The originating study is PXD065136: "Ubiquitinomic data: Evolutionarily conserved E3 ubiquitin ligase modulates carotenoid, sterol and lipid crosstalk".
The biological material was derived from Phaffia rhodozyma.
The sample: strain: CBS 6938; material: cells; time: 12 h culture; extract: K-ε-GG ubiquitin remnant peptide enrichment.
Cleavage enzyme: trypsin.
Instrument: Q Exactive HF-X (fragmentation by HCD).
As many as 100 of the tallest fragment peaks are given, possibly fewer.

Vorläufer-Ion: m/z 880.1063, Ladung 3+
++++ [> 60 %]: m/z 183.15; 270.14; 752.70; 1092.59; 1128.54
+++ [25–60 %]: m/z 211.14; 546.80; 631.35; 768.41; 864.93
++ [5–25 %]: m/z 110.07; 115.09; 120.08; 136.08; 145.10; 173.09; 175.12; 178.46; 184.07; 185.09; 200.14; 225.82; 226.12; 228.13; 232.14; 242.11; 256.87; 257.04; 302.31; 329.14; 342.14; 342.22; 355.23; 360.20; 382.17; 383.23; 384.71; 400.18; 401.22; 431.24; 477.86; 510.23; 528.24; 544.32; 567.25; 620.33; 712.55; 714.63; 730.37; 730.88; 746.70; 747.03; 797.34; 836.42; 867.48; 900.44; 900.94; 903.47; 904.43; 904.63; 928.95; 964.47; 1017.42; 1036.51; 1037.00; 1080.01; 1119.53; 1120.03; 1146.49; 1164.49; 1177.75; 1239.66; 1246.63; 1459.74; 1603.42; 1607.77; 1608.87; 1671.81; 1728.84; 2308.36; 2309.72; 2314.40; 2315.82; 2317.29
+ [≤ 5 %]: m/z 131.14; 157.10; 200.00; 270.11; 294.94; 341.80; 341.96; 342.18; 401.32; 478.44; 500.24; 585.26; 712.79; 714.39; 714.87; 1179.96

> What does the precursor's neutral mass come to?
Take the m/z, subtract 1.00728, multiply what remains by 3, and you get 2637.297 Da.

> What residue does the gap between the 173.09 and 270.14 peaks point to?
The gap is 97.05, which matches proline (P), residue mass 97.05.

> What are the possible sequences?
TAPIPSGSAGAGPDGYFPQVHSLAGAGR
Chance of being right: 99%

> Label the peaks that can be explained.
internal-PI-CO: 183.15
y24++: 1128.54
b3: 270.14
y11: 1092.59
y11++: 546.80
internal-PI: 211.14
y8: 768.41
y17++: 864.93
y7: 631.35
y19++: 928.95
y12: 1239.66
y16++: 836.42
b2: 173.09
y14: 1459.74
y5: 431.24
a4: 355.23
imm(F): 120.08
a2: 145.10
y14++ isotope: 730.88
y4: 360.20
y14++: 730.37
b4: 383.23
y17: 1728.84
imm(Y): 136.08
y12++: 620.33
y22++: 1036.51
y8++: 384.71
y24-NH3++: 1120.03
y20++: 964.47
y23++: 1080.01
y9: 867.48
y18++ isotope: 900.94
internal-PSGSA: 400.18
internal-PS: 185.09
y6: 544.32
internal-PQ: 226.12
internal-PSGS: 329.14
y2: 232.14
y1: 175.12
y16: 1671.81
internal-QV: 228.13
y24-H2O++: 1119.53
imm(H): 110.07
internal-PSG: 242.11
internal-QV-CO: 200.14
y18++: 900.44
internal-PS-CO: 157.10
internal-GPD: 270.11